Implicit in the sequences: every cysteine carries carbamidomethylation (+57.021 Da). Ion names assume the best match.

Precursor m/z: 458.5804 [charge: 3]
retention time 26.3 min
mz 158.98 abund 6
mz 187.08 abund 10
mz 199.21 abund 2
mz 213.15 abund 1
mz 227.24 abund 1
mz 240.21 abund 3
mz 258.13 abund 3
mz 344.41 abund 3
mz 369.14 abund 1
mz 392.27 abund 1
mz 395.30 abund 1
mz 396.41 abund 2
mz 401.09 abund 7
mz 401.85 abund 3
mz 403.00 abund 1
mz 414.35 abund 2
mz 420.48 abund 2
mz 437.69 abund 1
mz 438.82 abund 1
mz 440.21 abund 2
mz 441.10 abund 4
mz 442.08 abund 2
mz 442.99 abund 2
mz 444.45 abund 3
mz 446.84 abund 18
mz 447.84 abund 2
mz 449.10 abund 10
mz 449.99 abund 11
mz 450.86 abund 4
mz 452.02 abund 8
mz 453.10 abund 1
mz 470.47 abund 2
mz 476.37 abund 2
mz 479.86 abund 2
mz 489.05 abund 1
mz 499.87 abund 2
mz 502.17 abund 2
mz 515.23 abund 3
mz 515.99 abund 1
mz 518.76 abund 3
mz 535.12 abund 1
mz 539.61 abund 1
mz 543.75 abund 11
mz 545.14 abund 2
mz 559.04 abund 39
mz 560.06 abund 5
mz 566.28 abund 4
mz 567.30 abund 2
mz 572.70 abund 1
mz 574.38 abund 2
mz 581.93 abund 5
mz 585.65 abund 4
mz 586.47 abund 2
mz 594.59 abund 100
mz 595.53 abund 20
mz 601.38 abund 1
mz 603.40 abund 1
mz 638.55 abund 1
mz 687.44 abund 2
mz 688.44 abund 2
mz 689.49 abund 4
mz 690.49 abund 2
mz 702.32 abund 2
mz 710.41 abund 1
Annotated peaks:
515.23  y9^2
559.04  y10^2
594.59  y11^2
187.08  b2
258.13  b3
574.38  b6
441.10  b5-H2O
158.98  a2
Top candidate: DAASNDIPTLTKK
Confidence: confident
Could also be: none close
Backbone bonds with an ion: 4 of 12; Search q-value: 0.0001; Species: Rattus norvegicus

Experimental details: Taxon: Rattus norvegicus. Sample details: material: neonatal rat cardiomyocytes, membrane protein fraction. The peptides come from proteins digested with trypsin. These spectra were measured on Orbitrap Fusion Lumos. Fragment m/z values are accurate only to about 0.5.